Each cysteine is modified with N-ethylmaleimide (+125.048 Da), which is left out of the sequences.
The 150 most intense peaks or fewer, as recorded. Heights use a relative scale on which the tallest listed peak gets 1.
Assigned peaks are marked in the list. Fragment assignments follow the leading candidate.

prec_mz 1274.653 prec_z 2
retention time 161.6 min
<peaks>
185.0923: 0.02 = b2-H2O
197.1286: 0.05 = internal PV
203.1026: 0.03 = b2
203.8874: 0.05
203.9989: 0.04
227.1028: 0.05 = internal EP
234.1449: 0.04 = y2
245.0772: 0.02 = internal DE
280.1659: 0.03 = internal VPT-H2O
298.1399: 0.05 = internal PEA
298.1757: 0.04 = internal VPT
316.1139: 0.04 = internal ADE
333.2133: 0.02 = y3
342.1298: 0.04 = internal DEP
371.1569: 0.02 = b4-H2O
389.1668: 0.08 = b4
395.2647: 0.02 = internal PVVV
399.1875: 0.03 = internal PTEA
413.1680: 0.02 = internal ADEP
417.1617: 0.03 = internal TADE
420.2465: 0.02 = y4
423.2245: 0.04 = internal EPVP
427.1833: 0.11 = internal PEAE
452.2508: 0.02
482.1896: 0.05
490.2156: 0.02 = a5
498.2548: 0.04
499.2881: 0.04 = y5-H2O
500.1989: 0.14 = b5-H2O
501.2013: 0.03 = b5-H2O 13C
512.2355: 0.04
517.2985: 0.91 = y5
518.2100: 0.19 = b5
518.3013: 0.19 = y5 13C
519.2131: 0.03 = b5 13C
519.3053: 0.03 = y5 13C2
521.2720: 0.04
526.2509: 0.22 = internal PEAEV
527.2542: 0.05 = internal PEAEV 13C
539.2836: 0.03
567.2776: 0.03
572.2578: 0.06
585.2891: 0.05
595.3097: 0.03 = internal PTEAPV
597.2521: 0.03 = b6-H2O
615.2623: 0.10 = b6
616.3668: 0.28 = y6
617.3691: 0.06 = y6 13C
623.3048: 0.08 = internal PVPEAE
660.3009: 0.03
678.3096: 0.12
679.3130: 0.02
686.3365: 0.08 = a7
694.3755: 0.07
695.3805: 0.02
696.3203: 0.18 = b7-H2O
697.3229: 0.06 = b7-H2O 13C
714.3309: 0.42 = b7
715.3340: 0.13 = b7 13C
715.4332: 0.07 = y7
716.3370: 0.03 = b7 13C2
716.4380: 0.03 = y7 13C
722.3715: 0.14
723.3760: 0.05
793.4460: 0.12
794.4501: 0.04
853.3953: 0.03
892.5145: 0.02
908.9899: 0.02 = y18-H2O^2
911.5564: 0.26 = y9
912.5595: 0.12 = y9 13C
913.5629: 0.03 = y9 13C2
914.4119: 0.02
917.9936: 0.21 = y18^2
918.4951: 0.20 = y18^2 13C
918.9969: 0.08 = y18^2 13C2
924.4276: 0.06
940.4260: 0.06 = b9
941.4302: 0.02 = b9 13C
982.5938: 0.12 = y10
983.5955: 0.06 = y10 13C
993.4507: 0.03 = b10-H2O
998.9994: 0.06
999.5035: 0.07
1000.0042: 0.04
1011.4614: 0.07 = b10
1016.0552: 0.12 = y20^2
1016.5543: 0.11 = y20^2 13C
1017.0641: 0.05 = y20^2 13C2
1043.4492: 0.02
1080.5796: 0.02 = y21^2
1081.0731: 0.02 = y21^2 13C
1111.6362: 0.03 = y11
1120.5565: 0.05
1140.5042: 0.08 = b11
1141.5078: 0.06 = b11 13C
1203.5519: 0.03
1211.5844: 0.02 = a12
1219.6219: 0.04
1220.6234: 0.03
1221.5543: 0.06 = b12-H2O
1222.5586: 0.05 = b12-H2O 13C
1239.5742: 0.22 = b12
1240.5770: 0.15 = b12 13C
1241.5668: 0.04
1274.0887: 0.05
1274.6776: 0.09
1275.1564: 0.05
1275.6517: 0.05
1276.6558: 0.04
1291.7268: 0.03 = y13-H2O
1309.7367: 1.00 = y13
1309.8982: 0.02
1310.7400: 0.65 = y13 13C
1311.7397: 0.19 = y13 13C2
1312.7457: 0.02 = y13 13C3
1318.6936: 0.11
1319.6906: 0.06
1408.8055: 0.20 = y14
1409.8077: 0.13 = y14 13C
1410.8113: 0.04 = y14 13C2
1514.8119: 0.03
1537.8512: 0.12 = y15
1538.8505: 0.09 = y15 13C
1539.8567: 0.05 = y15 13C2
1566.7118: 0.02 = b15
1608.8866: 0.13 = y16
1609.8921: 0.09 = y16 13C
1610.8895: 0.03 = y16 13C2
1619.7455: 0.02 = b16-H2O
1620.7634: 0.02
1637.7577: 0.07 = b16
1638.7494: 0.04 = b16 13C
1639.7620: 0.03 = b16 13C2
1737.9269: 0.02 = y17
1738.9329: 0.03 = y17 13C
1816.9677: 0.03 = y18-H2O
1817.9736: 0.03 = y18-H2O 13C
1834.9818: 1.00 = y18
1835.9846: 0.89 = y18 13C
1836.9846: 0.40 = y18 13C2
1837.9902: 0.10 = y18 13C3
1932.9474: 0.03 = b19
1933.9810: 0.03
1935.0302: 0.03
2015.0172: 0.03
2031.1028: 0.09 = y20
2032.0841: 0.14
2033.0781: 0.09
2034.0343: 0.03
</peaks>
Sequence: TTADEPVPEAEVPTEAPVVVPSVSK
Confidence in the match: very strong, 99%
Calculated mass: 2547.2956 Da
Share of listed intensity explained: 83%
Cleavages seen: 19 of 24
Order not fixed by the main ion series: A3-D4, P13-T14, P17-V18, S24-K25

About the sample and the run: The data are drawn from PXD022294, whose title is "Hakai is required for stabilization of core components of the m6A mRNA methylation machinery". Sample origin: Drosophila melanogaster. Experimental condition: strain: S2R+; material: cells; genotype: control knockdown (lacZ dsRNA). The protein sample was treated with trypsin for digestion. Acquisition details: instrument Q Exactive Plus, fragmentation HCD.